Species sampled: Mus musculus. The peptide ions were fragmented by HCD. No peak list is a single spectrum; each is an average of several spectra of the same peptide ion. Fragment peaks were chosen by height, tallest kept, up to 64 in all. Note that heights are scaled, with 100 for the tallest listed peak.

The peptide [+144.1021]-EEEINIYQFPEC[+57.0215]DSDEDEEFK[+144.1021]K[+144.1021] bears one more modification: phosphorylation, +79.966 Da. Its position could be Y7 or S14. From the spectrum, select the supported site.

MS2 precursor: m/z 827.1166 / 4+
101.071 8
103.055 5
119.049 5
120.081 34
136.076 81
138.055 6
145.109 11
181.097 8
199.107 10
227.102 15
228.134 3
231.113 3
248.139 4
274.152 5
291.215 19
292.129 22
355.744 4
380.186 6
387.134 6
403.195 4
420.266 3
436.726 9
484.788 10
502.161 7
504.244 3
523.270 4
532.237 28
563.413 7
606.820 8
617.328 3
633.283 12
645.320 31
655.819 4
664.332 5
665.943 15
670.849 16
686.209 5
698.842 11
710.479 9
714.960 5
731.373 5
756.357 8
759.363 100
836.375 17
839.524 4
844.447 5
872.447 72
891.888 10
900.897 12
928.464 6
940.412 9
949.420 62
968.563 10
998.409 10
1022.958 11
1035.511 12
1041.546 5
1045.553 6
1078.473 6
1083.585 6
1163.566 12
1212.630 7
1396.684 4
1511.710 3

Result: site S14, [+144.1021]-EEEINIYQFPEC[+57.0215]DS[+79.9663]DEDEEFK[+144.1021]K[+144.1021]. The observation of y13+++ at 665.943, b7 at 1035.511 and b8 at 1163.566 is consistent with S14 and inconsistent with Y7.

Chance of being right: 0.99
Peak identities: 291.22 y1, 563.41 y2, 710.48 y3, 355.74 y3++, 839.52 y4, 420.27 y4++, 968.56 y5, 484.79 y5++, 1083.59 y6, 1212.63 y7, 606.82 y7++, 664.33 y8++, 998.41 y13++, 665.94 y13+++, 714.96 y14+++, 274.15 b1, 403.20 b2, 532.24 b3, 645.32 b4, 759.36 b5, 872.45 b6, 1035.51 b7, 1163.57 b8, 655.82 y8-NH3++, 1396.68 y9-H3PO4, 698.84 y9-H3PO4++, 1511.71 y10-H3PO4, 756.36 y10-H3PO4++, 836.38 y11-H3PO4++, 900.90 y12-H3PO4++, 949.42 y13-H3PO4++, 1022.96 y14-H3PO4++, 504.24 a3, 617.33 a4, 731.37 a5, 844.45 a6, 199.11 int PE-CO, 227.10 int PE, 228.13 int IN, 292.13 int YQ, 387.13 int PEC[+57.0215], 502.16 int PEC[+57.0215]D, 101.07 immonium Q, 120.08 immonium F, 136.08 immonium Y, 145.11 tag ion